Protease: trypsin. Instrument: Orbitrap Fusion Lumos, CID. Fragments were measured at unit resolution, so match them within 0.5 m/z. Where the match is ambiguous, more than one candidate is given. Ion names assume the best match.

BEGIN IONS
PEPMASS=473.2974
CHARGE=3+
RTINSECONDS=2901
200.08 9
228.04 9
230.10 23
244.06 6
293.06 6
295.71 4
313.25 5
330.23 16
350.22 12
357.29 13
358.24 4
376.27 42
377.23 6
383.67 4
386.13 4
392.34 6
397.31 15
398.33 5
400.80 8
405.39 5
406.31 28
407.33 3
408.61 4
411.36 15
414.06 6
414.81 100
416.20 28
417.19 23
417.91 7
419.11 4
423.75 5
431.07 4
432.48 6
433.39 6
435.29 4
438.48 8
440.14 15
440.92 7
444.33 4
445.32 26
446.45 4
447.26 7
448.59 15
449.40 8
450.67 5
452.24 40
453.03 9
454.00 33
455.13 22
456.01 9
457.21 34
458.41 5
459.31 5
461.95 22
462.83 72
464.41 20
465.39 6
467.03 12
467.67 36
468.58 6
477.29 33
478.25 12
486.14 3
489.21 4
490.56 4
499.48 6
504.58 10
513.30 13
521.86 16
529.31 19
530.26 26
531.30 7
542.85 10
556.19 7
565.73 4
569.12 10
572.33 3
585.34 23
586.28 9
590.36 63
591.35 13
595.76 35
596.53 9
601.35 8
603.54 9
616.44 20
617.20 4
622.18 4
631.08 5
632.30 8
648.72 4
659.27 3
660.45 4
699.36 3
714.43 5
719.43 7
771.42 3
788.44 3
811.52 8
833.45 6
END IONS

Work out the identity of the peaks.
y1+ +K(+229.16) 376.27; y2+ +T 477.29; y3+ +I 590.36; y4+ +E 719.43; y5+ +N 833.45; y6++ +K(+229.16) 595.76; b2+ +NL 228.04; b3+ +K(+229.16) 585.34; b4+ +N 699.36; b4++ 350.22; b5++ +E 414.81; b7++ +IT 521.86; a2+ 200.08; parent-H2O+++ 467.67; y1+ isotope 377.23; y2+ isotope 478.25; b3+ isotope 586.28; y3+ isotope 591.35

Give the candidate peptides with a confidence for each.
NLK(+229.16)NEITK(+229.16) (near certain)

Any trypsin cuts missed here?
Yes; the enzyme missed 1, after K3.

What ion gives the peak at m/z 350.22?
That's b4++ at m/z 350.22, in other words the first 4 residues (NLKN), charge 2+.

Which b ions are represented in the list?
b2, b3, b4, b5 and b7.

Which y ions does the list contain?
y1, y2, y3, y4, y5 and y6.